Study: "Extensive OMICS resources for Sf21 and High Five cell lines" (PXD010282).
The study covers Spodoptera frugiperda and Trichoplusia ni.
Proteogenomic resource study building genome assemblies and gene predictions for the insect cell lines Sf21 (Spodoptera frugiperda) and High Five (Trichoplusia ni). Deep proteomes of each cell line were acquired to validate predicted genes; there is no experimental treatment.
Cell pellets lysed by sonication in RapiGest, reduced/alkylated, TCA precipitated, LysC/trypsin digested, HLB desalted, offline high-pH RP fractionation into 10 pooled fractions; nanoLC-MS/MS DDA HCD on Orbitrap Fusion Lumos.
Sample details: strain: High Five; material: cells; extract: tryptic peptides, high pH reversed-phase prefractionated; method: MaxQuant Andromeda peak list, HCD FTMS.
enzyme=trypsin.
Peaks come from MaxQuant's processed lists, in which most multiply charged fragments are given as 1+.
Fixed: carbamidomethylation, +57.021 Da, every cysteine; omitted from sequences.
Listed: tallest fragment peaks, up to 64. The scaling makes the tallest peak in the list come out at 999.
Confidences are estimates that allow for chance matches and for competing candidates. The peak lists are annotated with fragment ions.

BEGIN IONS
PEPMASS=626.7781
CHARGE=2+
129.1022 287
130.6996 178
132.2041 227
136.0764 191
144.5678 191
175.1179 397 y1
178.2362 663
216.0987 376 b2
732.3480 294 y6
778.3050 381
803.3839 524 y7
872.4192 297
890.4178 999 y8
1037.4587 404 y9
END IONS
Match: TNM[Oxidation]SADDVIDR [99%]
Modified residues: oxidation on M3
Formula: C48H81N15O22S
Error: +1.2 ppm
Bonds covered: 5 of 10
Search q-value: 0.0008
Precursor neutral mass: 1251.542 Da
Residues whose order the peaks leave open: T1-N2, D6-D10